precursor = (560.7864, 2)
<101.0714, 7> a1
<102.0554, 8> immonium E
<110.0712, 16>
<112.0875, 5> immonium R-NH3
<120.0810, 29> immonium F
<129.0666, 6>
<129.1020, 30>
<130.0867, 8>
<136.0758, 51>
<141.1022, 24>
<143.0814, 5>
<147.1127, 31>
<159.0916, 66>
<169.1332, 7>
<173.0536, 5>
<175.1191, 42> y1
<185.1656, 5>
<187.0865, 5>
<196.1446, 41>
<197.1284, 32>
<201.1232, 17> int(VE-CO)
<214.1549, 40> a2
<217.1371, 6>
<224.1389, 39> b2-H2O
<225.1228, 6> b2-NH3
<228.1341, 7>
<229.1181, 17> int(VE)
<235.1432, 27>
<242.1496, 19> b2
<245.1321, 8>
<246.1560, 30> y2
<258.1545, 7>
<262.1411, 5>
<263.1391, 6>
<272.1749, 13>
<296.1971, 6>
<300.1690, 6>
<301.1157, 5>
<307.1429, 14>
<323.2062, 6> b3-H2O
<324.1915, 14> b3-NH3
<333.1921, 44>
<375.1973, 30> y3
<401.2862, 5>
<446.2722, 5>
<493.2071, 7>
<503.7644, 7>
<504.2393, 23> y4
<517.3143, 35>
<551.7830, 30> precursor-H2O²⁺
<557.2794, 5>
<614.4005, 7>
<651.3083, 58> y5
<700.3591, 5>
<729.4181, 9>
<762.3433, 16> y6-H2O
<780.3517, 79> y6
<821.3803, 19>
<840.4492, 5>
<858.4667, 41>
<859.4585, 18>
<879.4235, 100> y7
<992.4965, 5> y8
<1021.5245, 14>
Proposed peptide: QLVEFEEAR
Reliability: 99%
Elemental formula: C49H77N13O17
Mass error: +2.0 ppm
Intensity explained: 48%
Bonds covered: 8 of 8
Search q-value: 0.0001
Precursor neutral mass: 1119.558 Da
Order not fixed by the main ion series: none

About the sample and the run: The protein sample was treated with trypsin for digestion. Instrument for these spectra: Q Exactive.